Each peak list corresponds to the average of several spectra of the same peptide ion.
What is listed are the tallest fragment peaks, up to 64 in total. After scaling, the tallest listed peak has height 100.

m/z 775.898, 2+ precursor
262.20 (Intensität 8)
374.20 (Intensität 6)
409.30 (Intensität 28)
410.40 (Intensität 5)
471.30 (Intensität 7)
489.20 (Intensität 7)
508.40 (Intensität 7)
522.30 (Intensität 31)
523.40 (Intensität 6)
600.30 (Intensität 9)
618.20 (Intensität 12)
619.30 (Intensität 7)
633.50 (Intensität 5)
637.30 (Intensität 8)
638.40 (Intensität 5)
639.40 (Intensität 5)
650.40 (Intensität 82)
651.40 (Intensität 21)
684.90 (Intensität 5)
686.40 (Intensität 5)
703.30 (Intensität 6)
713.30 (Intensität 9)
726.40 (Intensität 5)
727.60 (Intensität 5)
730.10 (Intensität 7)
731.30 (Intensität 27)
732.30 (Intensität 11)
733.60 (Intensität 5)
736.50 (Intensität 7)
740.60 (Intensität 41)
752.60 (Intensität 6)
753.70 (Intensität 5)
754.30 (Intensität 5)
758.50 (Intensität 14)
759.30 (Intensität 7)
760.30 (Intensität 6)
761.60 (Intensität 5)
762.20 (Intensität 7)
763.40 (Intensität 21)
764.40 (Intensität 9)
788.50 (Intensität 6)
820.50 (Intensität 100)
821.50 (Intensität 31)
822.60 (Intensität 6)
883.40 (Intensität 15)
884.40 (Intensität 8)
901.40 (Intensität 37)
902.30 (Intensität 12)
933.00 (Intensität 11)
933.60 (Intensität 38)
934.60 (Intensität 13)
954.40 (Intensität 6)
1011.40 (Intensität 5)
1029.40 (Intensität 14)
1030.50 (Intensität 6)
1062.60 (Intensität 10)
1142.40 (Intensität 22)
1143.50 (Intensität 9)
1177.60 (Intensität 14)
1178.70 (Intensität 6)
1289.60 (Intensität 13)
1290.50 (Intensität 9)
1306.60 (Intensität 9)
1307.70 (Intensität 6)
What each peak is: 262.20 [y2]; 409.30 [y3]; 522.30 [y4]; 650.40 [y5]; 763.40 [y6]; 820.50 [y7]; 933.60 [y8]; 1062.60 [y9]; 1177.60 [y10]; 1306.60 [y11]; 374.20 [b3]; 489.20 [b4]; 618.20 [b5]; 731.30 [b6]; 901.40 [b8]; 1029.40 [b9]; 1142.40 [b10]; 1289.60 [b11]; 471.30 [b4-H2O]; 600.30 [b5-H2O]; 713.30 [b6-H2O]; 883.40 [b8-H2O]; 1011.40 [b9-H2O]; 703.30 [a6]; 410.40 [y3 13C]; 523.40 [y4 13C]; 651.40 [y5 13C]; 732.30 [b6 13C]; 764.40 [y6 13C]; 821.50 [y7 13C]; 902.30 [b8 13C]; 934.60 [y8 13C]; 1030.50 [b9 13C]; 1143.50 [b10 13C]; 1178.70 [y10 13C]; 1290.50 [b11 13C]; 1307.70 [y11 13C]
Putative IDs:
1. MLEDELGIQIFSR - 99%
PTMs: none; Chemical formula: C68H111N17O22S; Monoisotopic mass: 1549.7810 Da; Intensity explained: 76%; Protein match: HTH-type transcriptional regulator CysB (cysB, P0A9F3); Protein's organism: Escherichia coli

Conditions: Sample species: Escherichia coli. Fragment ions were generated by CID. Fragments were measured at unit resolution, so match them within 0.5 m/z.